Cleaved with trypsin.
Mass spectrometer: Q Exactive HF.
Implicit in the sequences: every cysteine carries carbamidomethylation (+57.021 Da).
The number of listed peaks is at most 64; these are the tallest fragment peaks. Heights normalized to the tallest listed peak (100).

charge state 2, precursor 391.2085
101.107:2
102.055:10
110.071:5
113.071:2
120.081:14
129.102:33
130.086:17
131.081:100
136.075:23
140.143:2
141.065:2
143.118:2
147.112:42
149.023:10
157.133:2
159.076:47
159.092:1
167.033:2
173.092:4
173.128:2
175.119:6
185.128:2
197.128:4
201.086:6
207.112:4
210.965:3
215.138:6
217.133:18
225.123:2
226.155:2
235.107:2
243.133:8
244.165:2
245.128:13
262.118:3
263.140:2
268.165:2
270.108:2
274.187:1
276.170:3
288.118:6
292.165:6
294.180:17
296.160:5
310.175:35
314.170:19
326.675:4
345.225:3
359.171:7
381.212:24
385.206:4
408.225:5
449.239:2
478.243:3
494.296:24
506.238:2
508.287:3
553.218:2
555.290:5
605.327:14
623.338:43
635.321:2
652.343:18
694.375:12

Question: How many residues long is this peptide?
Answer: Residues: 7.

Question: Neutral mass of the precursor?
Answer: First m/z − 1.00728, then × 2: 780.402 Da.

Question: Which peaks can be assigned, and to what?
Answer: y1 +K (147.11); y2 +Y (310.18); y3 +A (381.21); y4 +L (494.30); y5 +E (623.34); y6 +A (694.38); b2 +SA (159.08); b3 +E (288.12); y1-18 (129.10); y1-17 (130.09); y2-18 (292.17); y5-18 (605.33); b2-18 (141.07); b3-18 (270.11); a2 (131.08); int LA-28 (157.13); int AE-28 (173.09); int LA (185.13); int AE (201.09); int AY-28 (207.11); int EL-28 (215.14); int EL-18 (225.12); int AY (235.11); int EL (243.13); int AEL-18 (296.16); int AEL (314.17); int AELA (385.21); imm. K (101.11); imm. E (102.06); imm. Y (136.08)

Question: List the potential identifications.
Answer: SAELAYK
Match probability: 99%
Other contenders: -